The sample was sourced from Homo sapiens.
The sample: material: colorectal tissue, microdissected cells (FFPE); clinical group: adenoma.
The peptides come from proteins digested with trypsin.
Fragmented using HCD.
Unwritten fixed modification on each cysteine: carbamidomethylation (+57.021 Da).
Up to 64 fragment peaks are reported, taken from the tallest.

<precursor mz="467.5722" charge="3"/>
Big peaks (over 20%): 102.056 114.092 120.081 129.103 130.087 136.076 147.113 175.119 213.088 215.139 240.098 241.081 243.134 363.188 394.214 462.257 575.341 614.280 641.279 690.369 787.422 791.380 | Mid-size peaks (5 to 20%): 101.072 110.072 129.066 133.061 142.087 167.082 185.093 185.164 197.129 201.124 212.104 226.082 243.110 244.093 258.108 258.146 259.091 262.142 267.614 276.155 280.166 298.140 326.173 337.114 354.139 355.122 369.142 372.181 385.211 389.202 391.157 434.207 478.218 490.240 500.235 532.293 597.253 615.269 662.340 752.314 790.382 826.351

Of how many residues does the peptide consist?
12 residues.

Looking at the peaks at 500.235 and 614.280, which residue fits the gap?
For a gap of 114.045, the match is asparagine (N), with residue mass 114.043.

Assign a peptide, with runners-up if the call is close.
LEEQNPDIVSEK - 99%

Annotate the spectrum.
- y1, 147.113
- y2, 276.155
- y3, 363.188
- y4, 462.257
- y5, 575.341
- y6, 690.369
- y7, 787.422
- y7++, 394.214
- b2, 243.134
- b3, 372.181
- b4, 500.235
- b5, 614.280
- y1-H2O, 129.103
- y1-NH3, 130.087
- y2-H2O, 258.146
- y7-H2O++, 385.211
- b5-NH3, 597.253
- a2, 215.139
- int PD-CO, 185.093
- int NP, 212.104
- int PD, 213.088
- int EQ-H2O, 240.098
- int EE-H2O, 241.081
- int QN, 243.110
- int EQ, 258.108
- int EE, 259.091
- int PDI, 326.173
- imm(Q), 101.072
- imm(E), 102.056

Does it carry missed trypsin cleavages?
No, none.

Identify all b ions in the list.
b2, b3, b4 and b5.

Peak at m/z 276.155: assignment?
m/z 276.155 = y2; the last 2 residues (EK), charge 1+.

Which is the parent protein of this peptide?
Tyrosine-protein kinase JAK1 (JAK1, P23458), residues 848 to 859.